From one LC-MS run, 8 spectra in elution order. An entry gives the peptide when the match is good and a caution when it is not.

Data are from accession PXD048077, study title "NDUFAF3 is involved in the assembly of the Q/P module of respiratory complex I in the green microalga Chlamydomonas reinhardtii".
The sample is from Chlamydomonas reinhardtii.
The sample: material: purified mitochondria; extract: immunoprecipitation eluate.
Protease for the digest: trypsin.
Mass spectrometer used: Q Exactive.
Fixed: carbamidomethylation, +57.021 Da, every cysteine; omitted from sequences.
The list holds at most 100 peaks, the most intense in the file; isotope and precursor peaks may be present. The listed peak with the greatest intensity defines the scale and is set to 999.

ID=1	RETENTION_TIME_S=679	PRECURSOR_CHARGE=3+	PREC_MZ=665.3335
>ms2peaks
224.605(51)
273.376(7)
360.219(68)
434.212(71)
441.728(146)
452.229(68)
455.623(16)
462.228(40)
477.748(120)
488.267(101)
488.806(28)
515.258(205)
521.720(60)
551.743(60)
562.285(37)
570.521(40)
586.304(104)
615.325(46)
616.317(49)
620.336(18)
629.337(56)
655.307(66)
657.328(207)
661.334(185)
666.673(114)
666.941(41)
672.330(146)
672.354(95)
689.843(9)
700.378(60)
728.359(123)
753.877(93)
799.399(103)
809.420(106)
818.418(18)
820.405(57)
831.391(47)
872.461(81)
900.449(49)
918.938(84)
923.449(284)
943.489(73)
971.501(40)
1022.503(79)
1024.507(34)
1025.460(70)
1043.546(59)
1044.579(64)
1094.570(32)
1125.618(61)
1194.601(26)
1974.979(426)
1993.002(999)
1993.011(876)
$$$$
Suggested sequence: RATADAAAATAVGGHGQAGPSR with an M+1 precursor 0.99
Matched intensity: 51% | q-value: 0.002 | Species: Chlamydomonas reinhardtii
Matched peaks: {"441.728": "b10-H2O^2", "462.228": "y10^2", "515.258": "b5", "586.304": "b6", "615.325": "y6", "629.337": "a7", "655.307": "y7-NH3", "657.328": "b7", "661.334": "b15^2", "672.354": "y7", "689.843": "b16^2", "700.378": "a8", "728.359": "b8", "753.877": "b17^2", "799.399": "b9", "872.461": "a10", "900.449": "b10", "918.938": "y21^2", "923.449": "y10", "971.501": "b11", "1022.503": "y11", "1194.601": "y13", "1993.002": "precursor"}

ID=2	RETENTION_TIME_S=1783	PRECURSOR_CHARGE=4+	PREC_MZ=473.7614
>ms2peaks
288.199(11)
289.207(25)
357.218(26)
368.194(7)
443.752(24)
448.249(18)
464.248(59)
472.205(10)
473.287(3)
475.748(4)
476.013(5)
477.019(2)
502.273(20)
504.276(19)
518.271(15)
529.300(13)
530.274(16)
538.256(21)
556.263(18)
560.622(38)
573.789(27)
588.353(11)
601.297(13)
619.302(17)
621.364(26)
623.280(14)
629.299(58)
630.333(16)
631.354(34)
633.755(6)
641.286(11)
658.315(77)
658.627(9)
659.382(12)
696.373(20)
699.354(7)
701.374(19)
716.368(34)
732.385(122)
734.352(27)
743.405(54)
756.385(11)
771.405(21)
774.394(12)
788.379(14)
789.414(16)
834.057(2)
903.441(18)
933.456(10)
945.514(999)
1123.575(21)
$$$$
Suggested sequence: unidentified

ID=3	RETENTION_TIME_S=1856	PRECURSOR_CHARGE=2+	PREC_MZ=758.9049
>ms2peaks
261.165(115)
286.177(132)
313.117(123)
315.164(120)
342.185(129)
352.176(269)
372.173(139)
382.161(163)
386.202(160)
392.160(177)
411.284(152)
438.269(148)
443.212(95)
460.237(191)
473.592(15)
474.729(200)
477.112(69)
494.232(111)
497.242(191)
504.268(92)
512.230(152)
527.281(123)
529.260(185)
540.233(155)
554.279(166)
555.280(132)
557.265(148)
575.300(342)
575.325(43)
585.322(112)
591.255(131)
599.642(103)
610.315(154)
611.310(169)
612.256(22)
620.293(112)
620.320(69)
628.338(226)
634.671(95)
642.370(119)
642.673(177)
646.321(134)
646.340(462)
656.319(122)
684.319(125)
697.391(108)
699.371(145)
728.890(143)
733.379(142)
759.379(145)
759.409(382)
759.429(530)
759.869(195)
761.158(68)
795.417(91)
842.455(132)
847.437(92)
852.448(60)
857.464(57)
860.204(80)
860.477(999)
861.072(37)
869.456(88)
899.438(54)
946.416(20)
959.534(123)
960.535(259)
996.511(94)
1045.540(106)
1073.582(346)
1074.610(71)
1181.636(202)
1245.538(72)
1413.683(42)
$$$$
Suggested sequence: LEEANVTLAAVEEK with an M+1 precursor 0.99
Matched intensity: 38% | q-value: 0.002
Matched peaks: {"286.177": "int(TLA)", "315.164": "int(NVT)", "372.173": "b3", "386.202": "int(ANVT)", "443.212": "b4", "504.268": "y4", "529.260": "a5", "540.233": "b5-NH3", "557.265": "b5", "575.300": "y5", "628.338": "y6-H2O", "646.340": "y6", "656.319": "b6", "842.455": "y8-H2O", "852.448": "b8-H2O", "860.477": "y8", "959.534": "y9", "960.535": "y9+i", "1073.582": "y10"}

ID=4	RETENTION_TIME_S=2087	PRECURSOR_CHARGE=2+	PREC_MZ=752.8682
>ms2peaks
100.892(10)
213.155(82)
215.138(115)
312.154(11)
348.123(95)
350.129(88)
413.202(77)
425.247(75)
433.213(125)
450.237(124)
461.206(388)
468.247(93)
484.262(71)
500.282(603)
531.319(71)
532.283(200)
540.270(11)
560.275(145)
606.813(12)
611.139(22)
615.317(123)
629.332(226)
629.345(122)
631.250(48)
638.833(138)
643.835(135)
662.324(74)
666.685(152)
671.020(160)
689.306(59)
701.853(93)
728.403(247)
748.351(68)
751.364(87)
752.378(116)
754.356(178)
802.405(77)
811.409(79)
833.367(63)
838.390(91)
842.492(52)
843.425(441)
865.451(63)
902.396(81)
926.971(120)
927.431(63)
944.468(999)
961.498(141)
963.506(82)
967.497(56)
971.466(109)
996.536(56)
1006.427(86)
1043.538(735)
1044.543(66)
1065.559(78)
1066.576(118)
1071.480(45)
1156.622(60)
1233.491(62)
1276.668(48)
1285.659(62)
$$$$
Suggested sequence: SMELVTDVEPEVR with an M+1 precursor 0.99
Matched intensity: 53% | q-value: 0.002 | Species: Chlamydomonas reinhardtii
Matched peaks: {"348.123": "b3", "433.213": "a4", "461.206": "b4", "500.282": "y4", "532.283": "a5", "560.275": "b5", "629.332": "y5", "728.403": "y6", "843.425": "y7", "927.431": "y8-NH3", "944.468": "y8", "1043.538": "y9", "1044.543": "y9+i", "1156.622": "y10", "1285.659": "y11"}

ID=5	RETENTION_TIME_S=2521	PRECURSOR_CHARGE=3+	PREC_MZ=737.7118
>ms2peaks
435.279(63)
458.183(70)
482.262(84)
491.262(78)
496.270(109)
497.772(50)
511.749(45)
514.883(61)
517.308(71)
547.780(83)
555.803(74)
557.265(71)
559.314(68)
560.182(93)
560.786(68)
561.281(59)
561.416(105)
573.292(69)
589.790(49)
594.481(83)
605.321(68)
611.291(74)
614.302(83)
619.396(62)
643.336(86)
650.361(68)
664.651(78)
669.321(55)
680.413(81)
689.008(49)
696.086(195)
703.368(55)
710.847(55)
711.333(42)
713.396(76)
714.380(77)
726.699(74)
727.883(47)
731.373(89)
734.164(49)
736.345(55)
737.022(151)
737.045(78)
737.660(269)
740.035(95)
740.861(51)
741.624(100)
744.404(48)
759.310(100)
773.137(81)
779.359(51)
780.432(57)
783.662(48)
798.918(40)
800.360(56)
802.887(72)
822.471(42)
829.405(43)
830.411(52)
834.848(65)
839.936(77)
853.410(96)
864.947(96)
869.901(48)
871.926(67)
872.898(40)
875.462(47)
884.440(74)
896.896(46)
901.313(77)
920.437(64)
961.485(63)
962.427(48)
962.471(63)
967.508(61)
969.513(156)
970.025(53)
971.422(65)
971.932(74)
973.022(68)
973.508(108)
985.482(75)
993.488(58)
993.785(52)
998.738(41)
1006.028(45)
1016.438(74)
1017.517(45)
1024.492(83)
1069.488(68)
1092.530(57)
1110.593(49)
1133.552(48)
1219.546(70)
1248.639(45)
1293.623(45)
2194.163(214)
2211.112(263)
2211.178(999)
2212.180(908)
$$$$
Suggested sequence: YTPPGPLTSANPLADPELEAR with an M+2 precursor 0.50
Matched peaks: {"555.803": "y10^2", "714.380": "y6", "731.373": "precursor-NH3^3", "737.045": "precursor^3", "798.918": "y15^2", "829.405": "y7", "830.411": "y7+i", "967.508": "b10-H2O", "973.022": "y19^2", "985.482": "b10", "1110.593": "y10"}

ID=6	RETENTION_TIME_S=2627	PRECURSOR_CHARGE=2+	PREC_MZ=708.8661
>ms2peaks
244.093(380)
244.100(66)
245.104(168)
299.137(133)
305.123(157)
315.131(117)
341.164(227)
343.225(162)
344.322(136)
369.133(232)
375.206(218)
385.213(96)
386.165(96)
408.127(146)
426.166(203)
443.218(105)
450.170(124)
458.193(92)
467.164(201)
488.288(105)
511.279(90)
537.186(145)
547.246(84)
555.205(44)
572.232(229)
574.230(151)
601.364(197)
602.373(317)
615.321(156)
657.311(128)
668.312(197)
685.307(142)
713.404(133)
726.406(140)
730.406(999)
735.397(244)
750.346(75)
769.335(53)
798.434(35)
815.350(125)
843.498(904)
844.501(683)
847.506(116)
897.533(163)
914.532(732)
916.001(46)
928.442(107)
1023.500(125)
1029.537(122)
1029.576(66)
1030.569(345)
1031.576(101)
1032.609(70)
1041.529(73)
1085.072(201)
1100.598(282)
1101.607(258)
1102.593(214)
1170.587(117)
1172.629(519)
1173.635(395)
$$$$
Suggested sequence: DQAADALELLEAR with an M+2 precursor 0.99
Matched intensity: 47% | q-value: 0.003 | Species: Chlamydomonas reinhardtii
Matched peaks: {"244.093": "b2", "315.131": "b3", "375.206": "y3", "386.165": "b4", "488.288": "y4", "555.205": "b6-NH3", "572.232": "b6", "601.364": "y5", "602.373": "y5+i", "685.307": "b7", "730.406": "y6", "843.498": "y7", "844.501": "y7+i", "914.532": "y8", "1023.500": "b10-NH3", "1029.576": "y9", "1100.598": "y10", "1101.607": "y10+i"}

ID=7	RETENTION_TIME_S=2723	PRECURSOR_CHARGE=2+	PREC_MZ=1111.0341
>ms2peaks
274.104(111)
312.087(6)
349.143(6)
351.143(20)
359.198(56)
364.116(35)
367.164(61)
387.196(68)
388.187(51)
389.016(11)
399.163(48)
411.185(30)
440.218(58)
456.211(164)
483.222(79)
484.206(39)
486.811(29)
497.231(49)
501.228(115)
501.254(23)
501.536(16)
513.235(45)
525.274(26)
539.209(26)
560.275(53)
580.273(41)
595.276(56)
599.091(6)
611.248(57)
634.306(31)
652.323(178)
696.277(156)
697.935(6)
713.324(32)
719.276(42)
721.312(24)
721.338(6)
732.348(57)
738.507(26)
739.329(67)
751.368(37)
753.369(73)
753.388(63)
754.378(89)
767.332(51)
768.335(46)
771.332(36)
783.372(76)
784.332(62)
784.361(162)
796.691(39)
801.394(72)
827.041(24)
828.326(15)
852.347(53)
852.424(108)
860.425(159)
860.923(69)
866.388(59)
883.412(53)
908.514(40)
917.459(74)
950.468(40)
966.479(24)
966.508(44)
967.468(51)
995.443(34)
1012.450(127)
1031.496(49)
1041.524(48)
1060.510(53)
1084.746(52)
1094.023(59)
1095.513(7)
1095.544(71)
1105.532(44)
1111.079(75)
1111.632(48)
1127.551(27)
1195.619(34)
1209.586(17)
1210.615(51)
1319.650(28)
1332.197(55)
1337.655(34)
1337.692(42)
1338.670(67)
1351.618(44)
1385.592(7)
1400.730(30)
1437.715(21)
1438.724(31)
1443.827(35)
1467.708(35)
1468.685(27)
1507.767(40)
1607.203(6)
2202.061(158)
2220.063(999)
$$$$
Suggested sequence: TGDINPDAVELENVTGAYWR with an M+1 precursor 0.99
Matched intensity: 54% | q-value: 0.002 | Species: Chlamydomonas reinhardtii
Matched peaks: {"274.104": "b3", "387.196": "b4", "440.218": "int(DINP)", "483.222": "b5-H2O", "484.206": "b5-NH3", "501.228": "b5", "580.273": "b6-H2O", "652.323": "y5", "696.277": "b7-NH3", "713.324": "b7", "753.369": "y6", "754.378": "y13^2", "767.332": "b8-NH3", "768.335": "b8-NH3+i", "784.361": "b8", "852.424": "y7", "860.425": "y15^2", "860.923": "y15^2+i", "866.388": "b9-NH3", "883.412": "b9", "917.459": "y16^2", "966.479": "y8", "995.443": "b10-NH3", "1012.450": "b10", "1031.496": "y18^2", "1095.513": "y9", "1319.650": "y11-H2O", "1337.655": "y11", "1338.670": "y11+i", "1351.618": "b13-NH3", "1467.708": "b14", "1507.767": "y13", "2220.063": "precursor"}

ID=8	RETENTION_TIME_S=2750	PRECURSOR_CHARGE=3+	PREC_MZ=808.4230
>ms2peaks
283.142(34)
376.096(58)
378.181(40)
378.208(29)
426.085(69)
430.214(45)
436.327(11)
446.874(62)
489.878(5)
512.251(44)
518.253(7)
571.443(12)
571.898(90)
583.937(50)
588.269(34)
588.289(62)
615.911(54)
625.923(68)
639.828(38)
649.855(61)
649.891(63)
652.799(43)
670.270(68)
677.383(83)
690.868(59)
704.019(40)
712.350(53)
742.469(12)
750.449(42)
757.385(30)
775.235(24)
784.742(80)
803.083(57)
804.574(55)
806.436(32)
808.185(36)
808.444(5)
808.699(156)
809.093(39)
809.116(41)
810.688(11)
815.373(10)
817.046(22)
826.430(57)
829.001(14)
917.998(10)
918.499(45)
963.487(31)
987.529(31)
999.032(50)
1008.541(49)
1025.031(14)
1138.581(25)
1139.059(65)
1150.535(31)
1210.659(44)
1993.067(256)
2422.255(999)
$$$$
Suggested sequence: APNFSAPAVVDGEITKISLSDYK with an M+1 precursor 0.60
Matched peaks: {"283.142": "b3", "430.214": "b4", "588.269": "b6", "677.383": "y12^2", "712.350": "y6", "917.998": "y17^2", "918.499": "y17^2+i", "1138.581": "b22^2", "1993.067": "y19", "2422.255": "precursor"}